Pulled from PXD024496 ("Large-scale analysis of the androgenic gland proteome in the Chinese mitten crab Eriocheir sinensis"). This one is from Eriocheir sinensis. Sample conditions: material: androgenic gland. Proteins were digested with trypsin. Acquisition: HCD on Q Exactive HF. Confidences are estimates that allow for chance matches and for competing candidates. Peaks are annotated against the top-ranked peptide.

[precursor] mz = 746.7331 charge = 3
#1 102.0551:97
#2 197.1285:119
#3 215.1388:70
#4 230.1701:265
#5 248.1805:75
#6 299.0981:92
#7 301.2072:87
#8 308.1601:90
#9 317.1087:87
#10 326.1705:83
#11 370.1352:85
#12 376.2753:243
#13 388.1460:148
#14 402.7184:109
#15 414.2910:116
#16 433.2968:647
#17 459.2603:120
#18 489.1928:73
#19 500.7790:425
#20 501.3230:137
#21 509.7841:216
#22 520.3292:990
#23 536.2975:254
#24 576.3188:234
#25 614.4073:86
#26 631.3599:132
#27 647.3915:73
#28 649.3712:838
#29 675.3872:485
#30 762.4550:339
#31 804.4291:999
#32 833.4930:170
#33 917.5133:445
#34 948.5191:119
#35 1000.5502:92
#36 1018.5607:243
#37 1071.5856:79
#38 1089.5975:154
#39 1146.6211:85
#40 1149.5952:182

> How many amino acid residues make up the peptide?
The peptide has 19 residues.

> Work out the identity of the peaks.
376.2753 = y1, 433.2968 = y2, 520.3292 = y3, 649.3712 = y4, 762.4550 = y5, 833.4930 = y6, 948.5191 = y7, 1149.5952 = y10, 576.3188 = b4, 675.3872 = b5, 804.4291 = b6, 917.5133 = b7, 1018.5607 = b8, 1089.5975 = b9, 1146.6211 = b10, 631.3599 = y4-H2O, 1000.5502 = b8-H2O, 1071.5856 = b9-H2O, 647.3915 = a5, 197.1285 = internal IT-H2O, 215.1388 = internal IT, 317.1087 = internal GGSN(deam), 102.0551 = immonium E, 230.1701 = cleaved tag

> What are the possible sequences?
1) (tmt)-TSTGVEITAGGSN(deam)ALESGK(tmt): 98%

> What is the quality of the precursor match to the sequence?
Theoretical m/z 746.7337; mass error -0.8 ppm.